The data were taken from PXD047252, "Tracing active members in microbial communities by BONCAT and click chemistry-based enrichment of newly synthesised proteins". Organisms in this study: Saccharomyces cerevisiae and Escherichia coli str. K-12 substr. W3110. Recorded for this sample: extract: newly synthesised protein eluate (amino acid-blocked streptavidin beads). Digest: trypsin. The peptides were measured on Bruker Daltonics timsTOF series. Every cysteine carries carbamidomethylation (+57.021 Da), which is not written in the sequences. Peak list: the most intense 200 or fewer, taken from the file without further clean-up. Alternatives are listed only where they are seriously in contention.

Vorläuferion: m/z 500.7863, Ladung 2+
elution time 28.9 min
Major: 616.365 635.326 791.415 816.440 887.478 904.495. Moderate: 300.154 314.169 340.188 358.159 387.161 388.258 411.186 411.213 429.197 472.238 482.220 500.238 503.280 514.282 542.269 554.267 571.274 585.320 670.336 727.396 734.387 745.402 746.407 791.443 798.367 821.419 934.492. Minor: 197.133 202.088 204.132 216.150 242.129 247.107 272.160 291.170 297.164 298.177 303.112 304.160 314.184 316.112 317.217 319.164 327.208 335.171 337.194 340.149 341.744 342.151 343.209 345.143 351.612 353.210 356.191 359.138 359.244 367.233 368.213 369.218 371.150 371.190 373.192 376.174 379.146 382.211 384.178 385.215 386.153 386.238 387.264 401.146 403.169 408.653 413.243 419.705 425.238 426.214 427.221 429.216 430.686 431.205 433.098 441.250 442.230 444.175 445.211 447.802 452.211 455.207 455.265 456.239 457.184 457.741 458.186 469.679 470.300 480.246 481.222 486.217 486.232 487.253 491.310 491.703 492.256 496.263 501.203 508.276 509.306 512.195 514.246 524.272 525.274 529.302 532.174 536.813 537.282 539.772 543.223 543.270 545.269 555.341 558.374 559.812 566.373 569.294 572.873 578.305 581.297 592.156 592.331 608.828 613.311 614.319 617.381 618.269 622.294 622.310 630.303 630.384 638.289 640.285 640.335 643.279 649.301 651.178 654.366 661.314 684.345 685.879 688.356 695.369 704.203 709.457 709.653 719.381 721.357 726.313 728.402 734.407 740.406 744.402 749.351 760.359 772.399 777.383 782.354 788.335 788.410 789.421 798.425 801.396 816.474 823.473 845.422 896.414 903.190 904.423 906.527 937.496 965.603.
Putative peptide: LAAELDALGK
P(correct): 99%
Not ruled out: -
Modified residues: none | Calculated monoisotopic mass: 999.5601 Da | Mass error: -2.0 ppm | Matched intensity: 31% | Backbone bonds with an ion: 8 of 9 | Protein: Phosphoglycerate kinase (pgk, Q8XD03) | Protein positions: 167-176 | Cleavage: one end was not made by the enzyme | Residues whose order the peaks leave open: G9-K10
Explained peaks: 204.13 -> y2; 300.15 -> int LDA; 314.17 -> int AEL; 317.22 -> y3; 340.15 -> int ELD-H2O; 358.16 -> int ELD; 385.22 -> b4; 388.26 -> y4; 429.20 -> int AELD; 503.28 -> y5; 585.32 -> a6; 613.31 -> b6; 616.37 -> y6; 684.35 -> b7; 727.40 -> y7-H2O; 728.40 -> y7-H2O isotope; 745.40 -> y7; 746.41 -> y7 isotope; 798.43 -> y8-H2O; 816.44 -> y8; 887.48 -> y9